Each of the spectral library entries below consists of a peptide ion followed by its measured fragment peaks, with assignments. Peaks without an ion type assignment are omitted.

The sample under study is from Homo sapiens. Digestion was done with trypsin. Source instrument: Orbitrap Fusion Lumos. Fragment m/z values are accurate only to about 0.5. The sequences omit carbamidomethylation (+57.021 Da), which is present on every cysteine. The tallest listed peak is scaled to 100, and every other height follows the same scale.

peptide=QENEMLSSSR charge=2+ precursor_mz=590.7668
<peaks>
157.15, int 11 = y1-H2O
175.03, int 11 = y1
230.09, int 9 = a2
240.11, int 7 = b2-H2O
241.05, int 8 = b2-NH3
244.15, int 11 = y2-H2O
349.10, int 9 = y3
355.17, int 19 = b3-NH3
436.11, int 34 = y4
484.04, int 28 = b4-NH3
549.34, int 40 = y5
581.80, int 100 = precursor-H2O²⁺
680.33, int 32 = y6
681.26, int 9 = y6 M+1
809.31, int 11 = y7
919.53, int 6 = b8
923.40, int 23 = y8
</peaks>
Assignment confidence: 0.99

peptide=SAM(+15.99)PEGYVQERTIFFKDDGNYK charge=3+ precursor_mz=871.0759
<peaks>
129.16, int 31 = y1-H2O
131.16, int 29 = a2
136.05, int 47 = imm Y
147.13, int 31 = y1
159.03, int 38 = b2
288.22, int 12 = b3-H2O
306.24, int 26 = b3
310.19, int 23 = y2
424.18, int 12 = y3
481.28, int 45 = y4
482.34, int 9 = y4 M+1
494.22, int 8 = y8²⁺
596.40, int 23 = y5
693.33, int 8 = y6-H2O
711.26, int 22 = y6
712.24, int 9 = y6 M+1
839.46, int 17 = y7
930.61, int 18 = y15²⁺
986.43, int 11 = y8
1040.68, int 39 = y17²⁺
1105.33, int 31 = y18²⁺
1133.53, int 16 = y9
1144.75, int 48 = y19-H2O²⁺
1153.51, int 100 = y19²⁺
</peaks>
Assignment confidence: 0.99